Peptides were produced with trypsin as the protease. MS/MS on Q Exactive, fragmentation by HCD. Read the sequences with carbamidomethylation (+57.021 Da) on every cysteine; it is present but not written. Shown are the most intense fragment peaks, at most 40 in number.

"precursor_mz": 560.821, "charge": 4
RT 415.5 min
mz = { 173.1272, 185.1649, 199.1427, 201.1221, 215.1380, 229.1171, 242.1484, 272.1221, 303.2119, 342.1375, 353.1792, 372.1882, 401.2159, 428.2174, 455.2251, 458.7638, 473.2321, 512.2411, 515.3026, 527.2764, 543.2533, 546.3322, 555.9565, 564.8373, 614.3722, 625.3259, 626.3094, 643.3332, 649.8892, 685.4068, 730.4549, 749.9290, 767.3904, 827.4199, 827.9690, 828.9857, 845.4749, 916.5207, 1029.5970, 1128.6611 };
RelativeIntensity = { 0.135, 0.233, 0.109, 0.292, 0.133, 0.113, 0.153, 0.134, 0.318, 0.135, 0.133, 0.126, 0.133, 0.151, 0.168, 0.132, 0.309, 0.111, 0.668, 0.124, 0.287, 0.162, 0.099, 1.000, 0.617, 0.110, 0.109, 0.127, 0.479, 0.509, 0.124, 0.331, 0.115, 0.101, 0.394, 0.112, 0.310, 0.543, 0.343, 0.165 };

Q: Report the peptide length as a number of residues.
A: Residues: 22.

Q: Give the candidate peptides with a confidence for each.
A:
- LSGNTIGVEAAVVIADALKDRK	99%

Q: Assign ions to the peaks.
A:
303.2119: y2
546.3322: y4
730.4549: y6
845.4749: y7
916.5207: y8
458.7638: y8++
1029.5970: y9
515.3026: y9++
1128.6611: y10
564.8373: y10++
614.3722: y11++
649.8892: y12++
685.4068: y13++
749.9290: y14++
827.9690: y16++
201.1221: b2
372.1882: b4
473.2321: b5
643.3332: b7
401.2159: y3-NH3
455.2251: b5-H2O
625.3259: b7-H2O
626.3094: b7-NH3
173.1272: a2
199.1427: VV internal
215.1380: TI internal
229.1171: VE internal
242.1484: AAV internal
272.1221: EAA internal

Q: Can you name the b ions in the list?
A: b2, b4, b5 and b7.

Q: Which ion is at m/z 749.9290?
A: m/z 749.9290 is assigned as y14++, that is, the last 14 residues (EAAVVIADALKDRK), charge 2+.